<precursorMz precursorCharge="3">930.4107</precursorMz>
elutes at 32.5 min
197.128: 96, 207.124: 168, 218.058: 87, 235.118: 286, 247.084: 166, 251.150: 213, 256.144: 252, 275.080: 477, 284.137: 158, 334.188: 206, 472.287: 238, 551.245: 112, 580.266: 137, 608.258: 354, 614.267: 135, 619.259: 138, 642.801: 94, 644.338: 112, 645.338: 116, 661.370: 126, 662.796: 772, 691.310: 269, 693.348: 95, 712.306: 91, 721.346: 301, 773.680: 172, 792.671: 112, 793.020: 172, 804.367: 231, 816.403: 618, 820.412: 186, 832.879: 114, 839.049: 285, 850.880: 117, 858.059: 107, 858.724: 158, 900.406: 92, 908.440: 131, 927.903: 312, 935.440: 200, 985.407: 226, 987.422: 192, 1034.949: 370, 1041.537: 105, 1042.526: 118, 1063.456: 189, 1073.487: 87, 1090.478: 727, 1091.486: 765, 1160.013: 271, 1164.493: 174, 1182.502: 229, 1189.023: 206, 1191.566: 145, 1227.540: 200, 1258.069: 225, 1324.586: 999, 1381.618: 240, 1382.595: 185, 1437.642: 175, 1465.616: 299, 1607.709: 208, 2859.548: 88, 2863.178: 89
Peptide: (cam)-GC(cam)PVHLVDSC(cam)PWPHC(cam)NPSC(cam)PTVR (leaning, 65%)
Interpreted peaks: 197.128 [int. PV]; 207.124 [int. PH-28]; 235.118 [int. PH]; 247.084 [a2]; 251.150 [int. HL]; 256.144 [int. PW-28]; 275.080 [b2]; 284.137 [int. PW]; 334.188 [int. PVH]; 472.287 [y4]; 580.266 [a5]; 608.258 [b5]; 614.267 [y10^2+]; 661.370 [int. PVHLVD]; 662.796 [y11^2+]; 693.348 [a6]; 721.346 [b6]; 804.367 [y13^2+]; 816.403 [y7]; 820.412 [b7]; 839.049 [y21^3+]; 927.903 [y15^2+]; 935.440 [b8]; 985.407 [y16^2+]; 987.422 [b16^2+]; 1034.949 [y17^2+]; 1090.478 [y9]; 1091.486 [y18^2+]; 1160.013 [y19^2+]; 1164.493 [b10-18]; 1182.502 [b10]; 1227.540 [y10]; 1258.069 [y21^2+]; 1324.586 [y11]; 1437.642 [a12]; 1465.616 [b12]; 1607.709 [y13]

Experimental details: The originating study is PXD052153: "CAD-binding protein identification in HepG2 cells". Organism: Homo sapiens. Proteins were proteolysed with trypsin. The spectra come from Q Exactive, and fragmentation was by HCD.